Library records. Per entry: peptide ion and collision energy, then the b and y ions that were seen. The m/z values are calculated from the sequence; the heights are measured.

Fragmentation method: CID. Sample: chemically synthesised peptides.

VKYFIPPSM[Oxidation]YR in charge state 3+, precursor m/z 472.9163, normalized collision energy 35
228.171 2 b(2)+
326.197 11 b(5)++
374.723 33 b(6)++
383.681 100 y(6)++
440.223 2 y(7)++
466.766 2 b(8)++
538.302 1 b(4)+
572.250 2 y(4)+
595.289 2 y(9)++
651.386 46 b(5)+
669.302 11 y(5)+
748.439 5 b(6)+
766.355 7 y(6)+

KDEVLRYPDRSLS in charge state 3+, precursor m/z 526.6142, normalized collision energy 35
244.129 1 b(2)+
337.677 2 y(6)++
371.216 3 b(6)++
419.209 1 y(7)++
452.748 2 b(7)++
462.267 8 y(4)+
472.240 1 b(4)+
497.259 2 y(8)++
501.274 2 b(8)++
553.801 11 y(9)++
558.788 2 b(9)++
603.336 20 y(10)++
667.857 33 y(11)++
674.347 6 y(6)+
725.370 100 y(12)++
741.425 1 b(6)+
837.410 3 y(7)+
904.489 2 b(7)+

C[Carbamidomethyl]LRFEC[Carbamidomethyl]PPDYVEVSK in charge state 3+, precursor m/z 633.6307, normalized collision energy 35
234.145 2 y(2)+
333.213 1 y(3)+
353.671 3 b(5)++
362.697 4 y(6)++
420.211 6 y(7)++
430.223 2 b(3)+
433.686 29 b(6)++
462.256 3 y(4)+
468.737 3 y(8)++
482.212 11 b(7)++
517.264 100 y(9)++
530.739 7 b(8)++
561.324 6 y(5)+
577.292 2 b(4)+
588.252 11 b(9)++
597.279 14 y(10)++
669.784 4 b(10)++
706.334 11 b(5)+
719.318 6 b(11)++
724.388 11 y(6)+
735.334 2 y(12)++
783.839 2 b(12)++
813.385 8 y(13)++
833.374 5 b(13)++
839.415 12 y(7)+
866.365 65 b(6)+
876.890 2 b(14)++
936.467 28 y(8)+
1033.520 23 y(9)+

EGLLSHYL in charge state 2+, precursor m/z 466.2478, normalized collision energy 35
187.071 2 b(2)+
295.165 3 y(2)+
300.155 6 b(3)+
316.674 5 y(5)++
373.216 8 y(6)++
400.701 11 b(7)++
401.727 4 y(7)++
413.239 3 b(4)+
432.224 10 y(3)+
519.256 100 y(4)+
632.340 25 y(5)+
745.424 2 y(6)+
800.394 5 b(7)+

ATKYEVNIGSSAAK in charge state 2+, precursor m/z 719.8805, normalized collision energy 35
218.150 6 y(2)+
289.187 10 y(3)+
301.187 5 b(3)+
374.203 3 y(8)++
376.219 25 y(4)+
423.738 2 y(9)++
460.248 1 b(8)++
463.251 10 y(5)+
464.250 26 b(4)+
488.259 1 y(10)++
520.273 45 y(6)+
532.275 5 b(10)++
569.791 17 y(11)++
575.791 2 b(11)++
593.293 17 b(5)+
611.309 3 b(12)++
633.357 73 y(7)+
633.838 18 y(12)++
646.828 3 b(13)++
684.362 19 y(13)++
692.361 25 b(6)+
747.400 48 y(8)+
806.404 7 b(7)+
846.468 52 y(9)+
919.488 17 b(8)+
975.511 81 y(10)+
976.510 33 b(9)+
1063.542 8 b(10)+
1138.574 100 y(11)+
1150.574 6 b(11)+
1221.611 4 b(12)+
1266.669 5 y(12)+
1292.648 12 b(13)+

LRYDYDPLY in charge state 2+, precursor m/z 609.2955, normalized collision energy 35
182.081 18 y(1)+
270.192 2 b(2)+
295.165 3 y(2)+
392.218 44 y(3)+
413.690 4 b(6)++
462.217 54 b(7)++
507.245 12 y(4)+
518.759 100 b(8)++
548.283 2 b(4)+
670.308 2 y(5)+
711.346 13 b(5)+
826.373 64 b(6)+
923.426 20 b(7)+
948.399 4 y(7)+
1036.510 92 b(8)+

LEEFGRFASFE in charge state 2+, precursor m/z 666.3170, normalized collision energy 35
243.134 24 b(2)+
295.129 33 y(2)+
372.177 14 b(3)+
382.161 22 y(3)+
407.198 2 y(7)++
453.198 8 y(4)+
475.740 6 b(8)++
480.732 1 y(8)++
519.245 18 b(4)+
545.254 20 y(9)++
576.266 3 b(5)+
592.790 44 b(10)++
600.266 19 y(5)+
609.775 6 y(10)++
732.367 21 b(6)+
756.367 11 y(6)+
813.389 42 y(7)+
879.436 17 b(7)+
950.473 100 b(8)+
960.457 45 y(8)+
1037.505 64 b(9)+
1089.500 62 y(9)+
1184.573 27 b(10)+
1218.543 2 y(10)+

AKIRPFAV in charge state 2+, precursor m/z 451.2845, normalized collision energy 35
189.123 4 y(2)+
200.139 21 b(2)+
295.176 4 y(5)++
313.223 8 b(3)+
336.192 2 y(3)+
357.227 8 b(6)++
392.745 81 b(7)++
415.766 16 y(7)++
433.245 25 y(4)+
469.325 20 b(4)+
589.346 26 y(5)+
702.430 100 y(6)+
713.446 12 b(6)+
784.483 25 b(7)+

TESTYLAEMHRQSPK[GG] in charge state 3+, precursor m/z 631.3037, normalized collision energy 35
231.098 12 b(2)+
261.156 1 y(1)+
318.130 1 b(3)+
358.208 5 y(2)+
433.733 2 y(6)++
445.241 1 y(3)+
499.253 5 y(7)++
563.775 2 y(8)++
573.299 1 y(4)+
582.241 2 b(5)+
599.293 12 y(9)++
655.835 12 y(10)++
729.400 1 y(5)+
737.367 13 y(11)++
767.851 5 b(13)++
787.891 9 y(12)++
816.378 1 b(14)++
831.407 100 y(13)++
895.928 4 y(14)++

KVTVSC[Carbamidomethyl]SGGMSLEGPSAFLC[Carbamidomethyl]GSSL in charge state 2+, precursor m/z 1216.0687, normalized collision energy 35
428.287 4 b(4)+
515.319 2 b(5)+
523.218 16 y(5)+
636.302 16 y(6)+
675.349 4 b(6)+
762.381 6 b(7)+
783.371 16 y(7)+
819.403 6 b(8)+
824.887 4 b(17)++
854.408 8 y(8)+
876.424 4 b(9)+
898.421 8 b(18)++
941.440 6 y(9)+
954.963 8 b(19)++
1007.465 33 b(10)+
1034.979 12 b(20)++
1038.492 29 y(10)+
1063.489 6 b(21)++
1094.497 27 b(11)+
1095.514 90 y(11)+
1107.005 16 b(22)++
1150.521 35 b(23)++
1207.581 6 b(12)+
1224.557 4 y(12)+
1336.624 100 b(13)+
1337.641 47 y(13)+
1393.645 29 b(14)+
1424.673 24 y(14)+
1490.698 4 b(15)+
1555.713 4 y(15)+
1577.730 12 b(16)+
1612.734 4 y(16)+
1648.767 33 b(17)+
1669.756 6 y(17)+
1756.788 6 y(18)+
1795.835 22 b(18)+
1908.919 24 b(19)+
1916.819 2 y(19)+

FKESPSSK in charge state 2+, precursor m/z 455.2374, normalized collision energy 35
147.113 3 y(1)+
276.171 29 b(2)+
381.703 22 y(7)++
405.213 14 b(3)+
418.230 13 y(4)+
492.245 3 b(4)+
505.262 35 y(5)+
589.298 4 b(5)+
634.304 100 y(6)+
762.399 3 y(7)+
763.362 6 b(7)+

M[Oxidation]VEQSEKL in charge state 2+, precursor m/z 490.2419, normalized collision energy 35
247.111 30 b(2)+
260.197 21 y(2)+
376.154 14 b(3)+
389.239 11 y(3)+
416.724 4 y(7)++
424.695 24 b(7)++
476.271 26 y(4)+
504.212 13 b(4)+
591.244 6 b(5)+
604.330 15 y(5)+
720.287 48 b(6)+
733.373 100 y(6)+
848.382 15 b(7)+

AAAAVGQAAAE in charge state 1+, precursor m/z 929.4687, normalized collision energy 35
285.156 1 b(4)+
384.224 3 b(5)+
546.252 13 y(6)+
569.304 16 b(7)+
640.341 45 b(8)+
645.320 11 y(7)+
711.378 69 b(9)+
716.357 9 y(8)+
782.416 100 b(10)+
787.394 6 y(9)+
858.432 4 y(10)+

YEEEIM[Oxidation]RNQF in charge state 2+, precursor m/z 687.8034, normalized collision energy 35
293.113 5 b(2)+
294.145 6 y(2)+
408.188 2 y(3)+
422.156 3 b(3)+
484.213 2 b(7)++
541.750 16 y(8)++
551.198 10 b(4)+
564.289 7 y(4)+
605.264 100 b(9)++
606.272 11 y(9)++
664.282 8 b(5)+
711.324 9 y(5)+
811.318 3 b(6)+
824.408 4 y(6)+
953.451 4 y(7)+
967.419 2 b(7)+
1081.462 12 b(8)+
1082.494 10 y(8)+
1209.521 2 b(9)+